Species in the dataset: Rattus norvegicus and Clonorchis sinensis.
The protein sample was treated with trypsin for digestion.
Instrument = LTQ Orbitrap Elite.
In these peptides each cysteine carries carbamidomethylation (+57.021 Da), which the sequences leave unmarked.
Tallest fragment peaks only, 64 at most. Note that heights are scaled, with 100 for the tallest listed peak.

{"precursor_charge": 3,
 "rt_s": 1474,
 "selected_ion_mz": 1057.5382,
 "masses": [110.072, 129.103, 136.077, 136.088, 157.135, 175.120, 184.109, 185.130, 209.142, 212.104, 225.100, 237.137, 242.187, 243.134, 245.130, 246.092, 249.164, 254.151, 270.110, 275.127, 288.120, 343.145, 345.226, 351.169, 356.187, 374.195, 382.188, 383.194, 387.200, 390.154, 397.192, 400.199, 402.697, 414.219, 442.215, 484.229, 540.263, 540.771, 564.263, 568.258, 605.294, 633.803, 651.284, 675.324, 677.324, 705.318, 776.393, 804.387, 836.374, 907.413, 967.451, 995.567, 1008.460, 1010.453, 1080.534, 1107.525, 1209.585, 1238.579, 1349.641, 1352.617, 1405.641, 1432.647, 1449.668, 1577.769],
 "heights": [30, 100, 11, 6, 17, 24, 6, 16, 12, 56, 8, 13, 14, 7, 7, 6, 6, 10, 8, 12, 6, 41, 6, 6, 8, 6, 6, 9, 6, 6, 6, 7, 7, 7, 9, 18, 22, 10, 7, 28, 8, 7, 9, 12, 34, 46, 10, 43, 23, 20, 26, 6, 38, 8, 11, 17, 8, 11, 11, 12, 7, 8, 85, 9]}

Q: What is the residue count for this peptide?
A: 28 residues.

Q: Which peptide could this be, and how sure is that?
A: ALMDHHVYLEGTLLKPNMVTAGQSCTQR
How sure: 0.99
Alternative assignments: -

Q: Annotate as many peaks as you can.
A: 1449.668 y13; 212.104 int. PN; 705.318 b6; 804.387 b7; 343.145 int. PNM; 1008.460 y9; 677.324 a6; 110.072 immonium H; 568.258 b5; 967.451 b8; 175.120 y1; 836.374 y7; 540.263 a5; 907.413 y8; 484.229 b8++; 1107.525 y10; 157.135 a2; 185.130 b2; 242.187 int. LK; 237.137 int. HV; 1352.617 y12; 209.142 int. HV-CO; 675.324 b12-H2O++; 275.127 int. HH; 1349.641 b12-H2O; 1238.579 y11; 1080.534 b9; 136.077 immonium Y; 540.771 b9++; 776.393 a7; 1577.769 y14; 442.215 int. PNMV; 1209.585 b10; 605.294 b10++; 1432.647 y13-NH3; 270.110 int. EGT-H2O; 400.199 int. HVY; 243.134 int. LE; 564.263 y4; 633.803 b11++; 402.697 b7++; 184.109 int. PN-CO; 390.154 int. DHH; 374.195 int. HHV; 246.092 int. NM; 387.200 y3-NH3; 288.120 int. EGT

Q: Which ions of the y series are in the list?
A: y1, y4, y7, y8, y9, y10, y11, y12, y13 and y14.